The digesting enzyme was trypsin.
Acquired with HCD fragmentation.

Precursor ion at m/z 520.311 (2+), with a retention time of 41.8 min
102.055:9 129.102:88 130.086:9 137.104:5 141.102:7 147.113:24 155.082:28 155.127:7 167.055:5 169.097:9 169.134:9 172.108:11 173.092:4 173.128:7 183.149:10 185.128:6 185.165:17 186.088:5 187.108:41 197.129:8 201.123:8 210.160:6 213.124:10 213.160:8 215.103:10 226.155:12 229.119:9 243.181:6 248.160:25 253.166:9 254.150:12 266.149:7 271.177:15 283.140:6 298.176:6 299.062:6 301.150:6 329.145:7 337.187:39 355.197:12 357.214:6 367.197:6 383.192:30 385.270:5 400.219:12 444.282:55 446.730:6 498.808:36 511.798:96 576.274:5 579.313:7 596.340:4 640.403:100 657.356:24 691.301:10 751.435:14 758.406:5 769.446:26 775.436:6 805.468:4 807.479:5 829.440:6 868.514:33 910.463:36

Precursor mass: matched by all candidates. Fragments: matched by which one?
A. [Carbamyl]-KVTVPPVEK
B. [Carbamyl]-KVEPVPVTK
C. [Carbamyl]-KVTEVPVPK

B fits best.

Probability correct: 99%
Peak identities: imm(E) 102.055 | y1-H2O 129.102 | y1-NH3 130.086 | y1 147.113 | int. PV-CO 169.134 | b1 172.108 | int. VT-CO 173.128 | int. PV 197.129 | int. VT 201.123 | int. VE 229.119 | a2 243.181 | y2 248.160 | b2-H2O 253.166 | b2-NH3 254.150 | b2 271.177 | int. PVT 298.176 | b3-NH3 383.192 | b3 400.219 | y4 444.282 | prec-NH3²⁺ 511.798 | b5-NH3 579.313 | b5 596.340 | y6 640.403 | y7-H2O 751.435 | y7 769.446 | b7-NH3 775.436 | y8 868.514